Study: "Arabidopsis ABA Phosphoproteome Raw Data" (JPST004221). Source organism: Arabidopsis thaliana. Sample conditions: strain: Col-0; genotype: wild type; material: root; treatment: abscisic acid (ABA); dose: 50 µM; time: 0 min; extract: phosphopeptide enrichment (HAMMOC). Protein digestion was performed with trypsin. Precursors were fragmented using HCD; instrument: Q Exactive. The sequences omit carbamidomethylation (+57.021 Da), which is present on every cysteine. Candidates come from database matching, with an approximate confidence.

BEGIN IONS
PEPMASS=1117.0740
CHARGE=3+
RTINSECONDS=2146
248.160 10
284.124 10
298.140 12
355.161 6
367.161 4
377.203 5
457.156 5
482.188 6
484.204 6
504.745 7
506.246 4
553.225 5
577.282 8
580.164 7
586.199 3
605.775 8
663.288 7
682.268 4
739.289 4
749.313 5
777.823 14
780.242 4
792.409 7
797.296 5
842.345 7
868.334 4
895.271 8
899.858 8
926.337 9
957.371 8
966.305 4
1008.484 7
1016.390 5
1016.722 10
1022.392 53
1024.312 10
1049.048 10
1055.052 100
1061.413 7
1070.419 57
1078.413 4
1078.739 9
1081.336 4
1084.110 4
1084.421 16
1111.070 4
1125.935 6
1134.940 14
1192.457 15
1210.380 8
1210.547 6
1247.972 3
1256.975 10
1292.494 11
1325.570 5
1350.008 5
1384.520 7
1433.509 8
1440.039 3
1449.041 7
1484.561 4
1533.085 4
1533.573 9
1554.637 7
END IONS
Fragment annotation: [(248.160, "y2"), (284.124, "b3"), (298.140, "internal PAE"), (355.161, "b4"), (377.203, "y3"), (457.156, "internal PEDD"), (484.204, "b5"), (504.745, "y9(2+)"), (506.246, "y4"), (553.225, "b6-H3PO4"), (577.282, "y5"), (580.164, "internal PAES[Phospho]D"), (586.199, "internal PEDDE"), (605.775, "y11(2+)"), (663.288, "y12(2+)"), (739.289, "b8-H3PO4"), (749.313, "y14(2+)"), (777.823, "y15(2+)"), (792.409, "y7"), (842.345, "y16(2+)"), (868.334, "b9-H3PO4"), (899.858, "y17(2+)"), (957.371, "y18(2+)"), (966.305, "b9"), (1008.484, "y9"), (1055.052, "y29(3+)"), (1061.413, "y20-H2O(2+)"), (1070.419, "y20(2+)"), (1081.336, "b10"), (1084.421, "p-H3PO4(3+)"), (1111.070, "p-H2O(3+)"), (1125.935, "y21-H2O(2+)"), (1134.940, "y21(2+)"), (1192.457, "y22(2+)"), (1210.380, "b11"), (1210.547, "y11"), (1247.972, "y23-H2O(2+)"), (1256.975, "y23(2+)"), (1292.494, "y24(2+)"), (1325.570, "y12"), (1350.008, "y25(2+)"), (1384.520, "y26-H3PO4(2+)"), (1433.509, "y26(2+)"), (1449.041, "y27-H3PO4(2+)"), (1484.561, "y28-H3PO4(2+)"), (1533.085, "y29-H3PO4(2+)"), (1554.637, "y15")]
Likeliest peptide: DAPAES[Phospho]DAEDEPEDDEGGDDSDSESKAEETK (confidence 0.99)
Modified residues: phosphorylation on S6
Chemical formula: C126H190N33O72P
Mass error: +1.3 ppm
Matched intensity: 75%
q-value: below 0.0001
Observed mass: 3348.200 Da
Stretches of unproven order: D1-A2, P12-E13, G18-D19, S21-D22, S23-E24, S25-K26, T30-K31